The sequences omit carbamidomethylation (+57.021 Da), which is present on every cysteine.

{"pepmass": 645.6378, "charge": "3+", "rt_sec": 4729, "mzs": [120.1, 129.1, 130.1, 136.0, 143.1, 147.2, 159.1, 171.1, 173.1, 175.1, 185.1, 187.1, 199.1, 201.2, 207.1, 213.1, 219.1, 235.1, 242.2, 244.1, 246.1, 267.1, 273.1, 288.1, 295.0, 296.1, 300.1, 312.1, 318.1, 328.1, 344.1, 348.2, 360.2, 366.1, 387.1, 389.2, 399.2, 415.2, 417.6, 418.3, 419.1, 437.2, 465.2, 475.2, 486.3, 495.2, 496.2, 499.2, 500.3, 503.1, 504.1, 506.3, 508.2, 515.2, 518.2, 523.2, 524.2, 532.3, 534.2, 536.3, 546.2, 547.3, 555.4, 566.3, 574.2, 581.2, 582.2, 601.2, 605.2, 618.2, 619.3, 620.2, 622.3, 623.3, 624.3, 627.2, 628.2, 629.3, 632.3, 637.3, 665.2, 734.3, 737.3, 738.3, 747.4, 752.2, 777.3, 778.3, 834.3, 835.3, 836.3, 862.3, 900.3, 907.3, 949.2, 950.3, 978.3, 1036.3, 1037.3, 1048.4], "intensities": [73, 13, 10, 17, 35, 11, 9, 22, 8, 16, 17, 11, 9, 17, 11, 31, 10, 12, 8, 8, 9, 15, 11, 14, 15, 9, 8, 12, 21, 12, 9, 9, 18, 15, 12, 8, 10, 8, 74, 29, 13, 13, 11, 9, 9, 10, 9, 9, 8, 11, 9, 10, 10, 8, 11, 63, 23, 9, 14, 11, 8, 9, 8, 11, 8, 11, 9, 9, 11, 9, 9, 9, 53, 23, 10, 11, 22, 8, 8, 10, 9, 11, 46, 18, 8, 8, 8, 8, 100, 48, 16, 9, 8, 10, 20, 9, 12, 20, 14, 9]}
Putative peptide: AVFFAESFSDPDVYNAR (confident)
Modified residues: none | Mass error: +3.6 ppm | Bond coverage: 15 of 16 | From protein: Calnexin (A0A913YSJ0) | Protein positions: 80-96 | Precursor neutral mass: 1933.892 Da
Identified fragments:
175.1,y1
246.1,y2
360.2,y3
523.2,y4
622.3,y5
737.3,y6
834.3,y7
417.6,y7^2
475.2,y8^2
1036.3,y9
171.1,b2
318.1,b3
465.2,b4
536.3,b5
665.2,b6
752.2,b7
300.1,b3-18
518.2,b5-18
734.3,b7-18
143.1,a2
120.1,immonium F
136.0,immonium Y
524.2,y4+i
623.3,y5+i
738.3,y6+i
835.3,y7+i
1037.3,y9+i

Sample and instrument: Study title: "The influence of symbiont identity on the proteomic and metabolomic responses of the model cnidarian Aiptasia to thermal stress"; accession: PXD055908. The sample was sourced from Exaiptasia diaphana. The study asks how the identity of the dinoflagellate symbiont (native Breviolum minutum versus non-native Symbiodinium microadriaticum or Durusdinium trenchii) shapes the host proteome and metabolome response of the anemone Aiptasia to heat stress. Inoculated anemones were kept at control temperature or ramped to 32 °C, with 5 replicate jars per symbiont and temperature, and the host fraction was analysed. Sample details: material: host tissue fraction (symbionts removed). The protease here was trypsin. MS2 spectra: HCD, acquired on Orbitrap Fusion Lumos. Fragment tolerance: 0.5 m/z.